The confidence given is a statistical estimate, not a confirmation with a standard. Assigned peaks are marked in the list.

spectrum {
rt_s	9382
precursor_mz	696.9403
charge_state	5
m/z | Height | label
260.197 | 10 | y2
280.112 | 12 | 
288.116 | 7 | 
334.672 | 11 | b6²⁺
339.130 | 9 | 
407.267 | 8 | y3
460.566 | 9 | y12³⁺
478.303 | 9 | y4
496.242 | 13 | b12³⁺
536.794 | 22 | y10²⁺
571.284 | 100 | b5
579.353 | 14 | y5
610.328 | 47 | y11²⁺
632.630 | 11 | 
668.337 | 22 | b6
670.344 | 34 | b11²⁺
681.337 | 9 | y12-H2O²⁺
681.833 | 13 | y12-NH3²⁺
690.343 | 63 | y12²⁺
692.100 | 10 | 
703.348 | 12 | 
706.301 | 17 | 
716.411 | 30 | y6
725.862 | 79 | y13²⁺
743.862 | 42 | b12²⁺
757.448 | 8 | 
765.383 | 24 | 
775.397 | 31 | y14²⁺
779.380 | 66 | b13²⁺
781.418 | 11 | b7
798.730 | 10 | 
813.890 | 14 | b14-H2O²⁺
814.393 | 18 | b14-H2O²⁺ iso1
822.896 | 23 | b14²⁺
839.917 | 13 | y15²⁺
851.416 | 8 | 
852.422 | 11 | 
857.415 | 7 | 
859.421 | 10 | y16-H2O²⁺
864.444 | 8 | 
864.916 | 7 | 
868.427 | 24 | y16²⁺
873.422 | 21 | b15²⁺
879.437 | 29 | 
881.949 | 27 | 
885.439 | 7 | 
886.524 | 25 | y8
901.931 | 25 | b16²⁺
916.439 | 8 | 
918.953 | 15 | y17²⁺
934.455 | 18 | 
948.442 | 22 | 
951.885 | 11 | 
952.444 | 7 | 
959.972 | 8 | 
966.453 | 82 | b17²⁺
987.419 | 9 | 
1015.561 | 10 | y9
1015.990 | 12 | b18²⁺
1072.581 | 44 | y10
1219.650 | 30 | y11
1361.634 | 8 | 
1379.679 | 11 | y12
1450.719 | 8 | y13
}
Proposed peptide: LRDADPILRC(+57.02)EM(+15.99)ASTGEVAC(+57.02)FGEGIHTAFLK (prob. 0.99)
Molecular formula: C149H238N42O48S3; Calculated mass: 3479.6636 Da; Explained intensity: 77%; Cleavages seen: 21 of 30; Source protein: Carbamoyl-phosphate synthase [ammonia], mitochondrial (Cps1, Q8C196); Position in protein: 1318-1348; Species: Mus musculus; Precursor neutral mass: 3479.665 Da; Stretches of unproven order: L1-D5, L8-E11, G24-I25, L30-K31

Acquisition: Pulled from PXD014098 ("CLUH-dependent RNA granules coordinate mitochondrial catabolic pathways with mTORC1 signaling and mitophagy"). Taxonomy: Mus musculus. Conditions of this sample: material: primary hepatocytes; genotype: liver-specific Cluh knockout. Proteins were digested with trypsin. Measured on Q Exactive (HCD).